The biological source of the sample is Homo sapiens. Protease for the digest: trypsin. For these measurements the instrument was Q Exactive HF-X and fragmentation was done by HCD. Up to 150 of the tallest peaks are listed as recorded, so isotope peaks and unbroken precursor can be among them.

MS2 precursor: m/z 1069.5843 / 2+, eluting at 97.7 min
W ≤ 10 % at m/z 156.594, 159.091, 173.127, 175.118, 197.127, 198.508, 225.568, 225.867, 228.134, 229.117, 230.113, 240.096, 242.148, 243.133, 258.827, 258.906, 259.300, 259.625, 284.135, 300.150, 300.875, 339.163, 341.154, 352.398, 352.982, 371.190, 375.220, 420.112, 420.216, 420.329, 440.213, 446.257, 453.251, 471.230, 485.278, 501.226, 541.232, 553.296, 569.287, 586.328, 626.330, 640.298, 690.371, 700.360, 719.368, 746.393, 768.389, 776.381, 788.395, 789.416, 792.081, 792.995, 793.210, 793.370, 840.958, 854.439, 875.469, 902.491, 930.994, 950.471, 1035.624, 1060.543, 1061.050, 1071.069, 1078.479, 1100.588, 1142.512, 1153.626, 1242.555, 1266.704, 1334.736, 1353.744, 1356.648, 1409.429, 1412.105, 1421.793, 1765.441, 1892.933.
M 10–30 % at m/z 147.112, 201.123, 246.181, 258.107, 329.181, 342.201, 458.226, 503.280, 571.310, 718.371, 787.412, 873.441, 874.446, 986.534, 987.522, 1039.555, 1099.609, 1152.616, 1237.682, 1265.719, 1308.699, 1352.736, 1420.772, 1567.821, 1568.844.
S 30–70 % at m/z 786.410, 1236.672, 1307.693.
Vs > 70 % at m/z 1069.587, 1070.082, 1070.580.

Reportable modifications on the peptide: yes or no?
No reportable modification.

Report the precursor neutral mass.
2137.154 Da. Working: subtract the proton mass 1.00728 from the m/z, then multiply by 2.

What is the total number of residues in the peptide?
The peptide has 19 residues.

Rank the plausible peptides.
SLQELFLAHILSPWGAEVK
How sure: 99%
Other contenders: none close

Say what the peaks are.
147.112 [y1]; 246.181 [y2]; 375.220 [y3]; 446.257 [y4]; 503.280 [y5]; 786.410 [y7]; 873.441 [y8]; 986.534 [y9]; 1099.609 [y10]; 1236.672 [y11]; 1307.693 [y12]; 1420.772 [y13]; 201.123 [b2]; 329.181 [b3]; 458.226 [b4]; 571.310 [b5]; 718.371 [b6]; 902.491 [b8]; 1039.555 [b9]; 1152.616 [b10]; 1265.719 [b11]; 1352.736 [b12]; 485.278 [y5-H2O]; 768.389 [y7-H2O]; 440.213 [b4-H2O]; 553.296 [b5-H2O]; 700.360 [b6-H2O]; 1334.736 [b12-H2O]; 987.522 [b18-H2O++]; 173.127 [a2]; 1069.587 [p++]; 229.117 [internal EV]; 230.113 [internal QE-CO]; 240.096 [internal QE-H2O]; 242.148 [internal LQ]; 243.133 [internal EL]; 258.107 [internal QE]; 284.135 [internal PW]; 371.190 [internal LQE]; 159.091 [Imm-W]; 719.368 [b6 isotope]; 787.412 [y7 isotope]; 874.446 [y8 isotope]; 1070.082 [p++ isotope]; 1070.580 [p++ 2nd isotope]; 1153.626 [b10 isotope]; 1237.682 [y11 isotope]; 1308.699 [y12 isotope]; 1353.744 [b12 isotope]

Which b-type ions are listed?
b2, b3, b4, b5, b6, b8, b9, b10, b11 and b12.

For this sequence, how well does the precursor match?
The calculated value is m/z 1069.5859, and the resulting error is -1.5 ppm.